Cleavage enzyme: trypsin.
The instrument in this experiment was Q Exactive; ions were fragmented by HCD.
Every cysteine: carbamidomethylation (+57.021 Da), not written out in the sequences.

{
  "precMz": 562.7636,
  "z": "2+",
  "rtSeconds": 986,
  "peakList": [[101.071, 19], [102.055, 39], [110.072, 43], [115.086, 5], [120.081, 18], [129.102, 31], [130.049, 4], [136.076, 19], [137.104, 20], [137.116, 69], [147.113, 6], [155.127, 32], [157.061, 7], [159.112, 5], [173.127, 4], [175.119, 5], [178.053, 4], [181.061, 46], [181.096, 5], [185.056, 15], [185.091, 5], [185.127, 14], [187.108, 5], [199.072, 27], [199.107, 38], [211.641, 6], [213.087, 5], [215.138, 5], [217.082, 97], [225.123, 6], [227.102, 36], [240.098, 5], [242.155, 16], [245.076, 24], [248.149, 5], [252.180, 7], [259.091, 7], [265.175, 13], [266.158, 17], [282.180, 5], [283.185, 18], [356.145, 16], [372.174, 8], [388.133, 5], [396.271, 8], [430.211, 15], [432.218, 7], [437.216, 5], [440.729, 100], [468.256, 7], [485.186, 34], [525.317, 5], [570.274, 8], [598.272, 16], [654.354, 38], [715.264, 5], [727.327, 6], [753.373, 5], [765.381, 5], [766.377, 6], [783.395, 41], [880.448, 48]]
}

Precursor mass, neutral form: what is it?
First m/z − 1.00728, then × 2: 1123.513 Da.

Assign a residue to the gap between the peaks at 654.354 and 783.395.
Gap of 129.041 observed, consistent with residue mass 129.043 for glutamate (E).

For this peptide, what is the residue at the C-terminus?
The residue is lysine (K).

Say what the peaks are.
101.071 -> immonium Q, 102.055 -> immonium E, 137.116 -> y1-H2O, 155.127 -> y1, 217.082 -> a2, 245.076 -> b2, 265.175 -> y2-H2O, 266.158 -> y2-NH3, 283.185 -> y2, 356.145 -> int. EPE, 372.174 -> int. EEL, 388.133 -> int. EEE, 396.271 -> y3, 432.218 -> y7-NH3^2+, 440.729 -> y7^2+, 485.186 -> int. EPEE, 525.317 -> y4, 598.272 -> int. PEEEL, 654.354 -> y5, 765.381 -> y6-H2O, 766.377 -> y6-NH3, 783.395 -> y6, 880.448 -> y7

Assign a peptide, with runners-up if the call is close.
DEPEEELQK[+8.0142] 99%

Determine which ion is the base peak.
What appears at m/z 440.729 is y7^2+, namely the last 7 residues (PEEELQK), charge 2+.

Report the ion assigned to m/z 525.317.
You are looking at y4 at m/z 525.317, which corresponds to the last 4 residues (ELQK), charge 1+.

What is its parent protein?
Treacle protein (TCOF1, Q13428), residues 1415 to 1423.

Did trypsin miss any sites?
Zero missed sites.